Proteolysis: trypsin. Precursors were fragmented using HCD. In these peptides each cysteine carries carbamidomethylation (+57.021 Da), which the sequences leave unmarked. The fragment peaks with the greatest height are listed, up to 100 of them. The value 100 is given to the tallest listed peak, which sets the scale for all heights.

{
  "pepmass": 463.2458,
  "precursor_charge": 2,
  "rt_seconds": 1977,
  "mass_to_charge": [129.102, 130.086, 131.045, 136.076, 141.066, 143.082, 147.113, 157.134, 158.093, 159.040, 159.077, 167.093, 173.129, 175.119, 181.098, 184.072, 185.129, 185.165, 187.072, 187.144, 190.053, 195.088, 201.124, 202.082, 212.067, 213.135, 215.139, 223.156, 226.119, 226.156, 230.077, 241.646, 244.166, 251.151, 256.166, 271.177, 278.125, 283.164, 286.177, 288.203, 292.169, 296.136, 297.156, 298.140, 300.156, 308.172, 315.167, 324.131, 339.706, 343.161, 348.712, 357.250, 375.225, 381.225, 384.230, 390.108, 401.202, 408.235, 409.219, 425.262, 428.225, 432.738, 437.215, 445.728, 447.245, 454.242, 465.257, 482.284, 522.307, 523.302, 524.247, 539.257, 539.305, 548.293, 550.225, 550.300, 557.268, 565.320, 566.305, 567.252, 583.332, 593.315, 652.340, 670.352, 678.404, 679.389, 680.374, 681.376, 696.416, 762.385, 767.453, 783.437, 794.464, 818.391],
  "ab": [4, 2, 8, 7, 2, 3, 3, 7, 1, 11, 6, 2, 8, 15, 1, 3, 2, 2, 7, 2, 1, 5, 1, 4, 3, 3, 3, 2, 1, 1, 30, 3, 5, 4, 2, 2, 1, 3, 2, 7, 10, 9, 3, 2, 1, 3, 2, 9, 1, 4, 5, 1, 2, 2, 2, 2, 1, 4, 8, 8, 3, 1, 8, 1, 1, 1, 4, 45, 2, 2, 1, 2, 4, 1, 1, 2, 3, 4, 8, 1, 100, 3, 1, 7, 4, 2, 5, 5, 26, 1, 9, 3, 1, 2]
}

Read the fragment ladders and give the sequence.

Precursor record: m/z 463.2458 | charge 2+ | neutral mass 924.477 Da.

The y series goes from the C-terminus, and its starting value is water plus a proton (19.018):
y1 175.119: +156.101 = R
y2 288.203: +113.084 = L/I
y3 425.262: +137.059 = H
y4 482.284: +57.022 = G
y5 583.332: +101.048 = T
y6 696.416: +113.084 = L/I
y7 767.453: +71.037 = A
MH+ exceeds the last y ion by 158.03, corresponding to D with the terminal +43.01

Beginning at a proton (1.007), read the b ions from the N-terminus:
b1 159.040: +158.033 = D with the terminal +43.01
b2 230.077: +71.037 = A
b3 343.161: +113.084 = L/I

(carb)-DALTGHLR matches; calculated mass 924.478 Da. These steps cannot tell L from I.

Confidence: confident, 99%
Annotation:
- 175.12: y_1
- 288.20: y_2
- 425.26: y_3
- 482.28: y_4
- 241.65: y_4²⁺
- 583.33: y_5
- 292.17: y_5²⁺
- 696.42: y_6
- 348.71: y_6²⁺
- 767.45: y_7
- 384.23: y_7²⁺
- 159.04: b_1
- 230.08: b_2
- 343.16: b_3
- 158.09: y_1-NH3
- 271.18: y_2-NH3
- 408.24: y_3-NH3
- 465.26: y_4-NH3
- 565.32: y_5-H2O
- 566.31: y_5-NH3
- 283.16: y_5-H2O²⁺
- 678.40: y_6-H2O
- 679.39: y_6-NH3
- 339.71: y_6-H2O²⁺
- 375.23: y_7-H2O²⁺
- 212.07: b_2-H2O
- 131.05: a_1
- 202.08: a_2
- 315.17: a_3
- 454.24: precursor-H2O²⁺
- 141.07: int TG-H2O
- 157.13: int AL-CO
- 159.08: int TG
- 167.09: int GH-CO
- 185.13: int AL
- 187.14: int LT-CO
- 195.09: int GH
- 215.14: int LT
- 223.16: int HL-CO
- 251.15: int HL
- 278.13: int TGH-H2O
- 286.18: int ALT
- 296.14: int TGH
- 308.17: int GHL
- 409.22: int LTGH